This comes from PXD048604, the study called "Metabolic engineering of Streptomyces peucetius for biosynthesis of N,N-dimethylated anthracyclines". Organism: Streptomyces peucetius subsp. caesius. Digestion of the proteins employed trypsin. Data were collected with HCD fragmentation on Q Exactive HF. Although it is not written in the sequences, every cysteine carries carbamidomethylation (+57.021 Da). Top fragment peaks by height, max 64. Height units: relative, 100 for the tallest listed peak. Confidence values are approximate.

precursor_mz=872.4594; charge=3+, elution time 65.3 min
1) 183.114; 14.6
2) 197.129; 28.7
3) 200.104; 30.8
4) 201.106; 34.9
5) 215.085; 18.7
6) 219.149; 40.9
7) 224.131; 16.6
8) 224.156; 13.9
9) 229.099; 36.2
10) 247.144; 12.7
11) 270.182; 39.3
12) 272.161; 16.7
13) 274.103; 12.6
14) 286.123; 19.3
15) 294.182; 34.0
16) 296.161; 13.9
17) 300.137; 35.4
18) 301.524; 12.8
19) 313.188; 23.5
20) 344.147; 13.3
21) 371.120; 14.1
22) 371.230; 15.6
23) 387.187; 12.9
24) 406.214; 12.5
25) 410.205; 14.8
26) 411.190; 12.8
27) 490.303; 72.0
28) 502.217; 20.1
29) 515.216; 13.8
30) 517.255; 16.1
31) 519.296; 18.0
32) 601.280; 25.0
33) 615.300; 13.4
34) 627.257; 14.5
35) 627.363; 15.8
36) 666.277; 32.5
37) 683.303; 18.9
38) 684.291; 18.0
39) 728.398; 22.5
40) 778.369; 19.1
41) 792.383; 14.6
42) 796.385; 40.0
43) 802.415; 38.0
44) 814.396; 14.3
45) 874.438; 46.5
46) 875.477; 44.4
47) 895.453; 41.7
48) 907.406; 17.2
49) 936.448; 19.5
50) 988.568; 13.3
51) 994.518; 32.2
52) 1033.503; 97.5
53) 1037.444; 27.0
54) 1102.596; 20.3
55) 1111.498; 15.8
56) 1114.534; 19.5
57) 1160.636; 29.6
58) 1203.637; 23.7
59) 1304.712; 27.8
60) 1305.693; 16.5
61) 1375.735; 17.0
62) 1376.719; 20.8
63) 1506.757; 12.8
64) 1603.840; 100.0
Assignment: QALDDTGLVVPMATTNLFTHPVFK (high)
Modified residues: none
Formula: C119H187N29O35S
Precursor error: +3.8 ppm
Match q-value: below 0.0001
Stretches of unproven order: Q1-A2, D4-L8, F23-K24
Marked peaks:
* 294.182 = y2
* 197.129 = y3++
* 490.303 = y4
* 627.363 = y5
* 728.398 = y6
* 875.477 = y7
* 988.568 = y8
* 1102.596 = y9
* 1203.637 = y10
* 1304.712 = y11
* 1375.735 = y12
* 1506.757 = y13
* 1603.840 = y14
* 802.415 = y14++
* 200.104 = b2
* 313.188 = b3
* 814.396 = b8
* 296.161 = b3-NH3
* 410.205 = b4-H2O
* 411.190 = b4-NH3
* 627.257 = b6-NH3
* 683.303 = b7-H2O
* 684.291 = b7-NH3
* 796.385 = b8-H2O
* 895.453 = b9-H2O
* 994.518 = b10-H2O
* 201.106 = PM-CO internal
* 219.149 = VF-CO internal
* 229.099 = PM internal
* 247.144 = VF internal
* 270.182 = GLV internal
* 272.161 = TGL internal
* 274.103 = DTG internal
* 300.137 = PMA internal
* 344.147 = LDD internal
* 371.230 = TGLV internal
* 387.187 = DTGL internal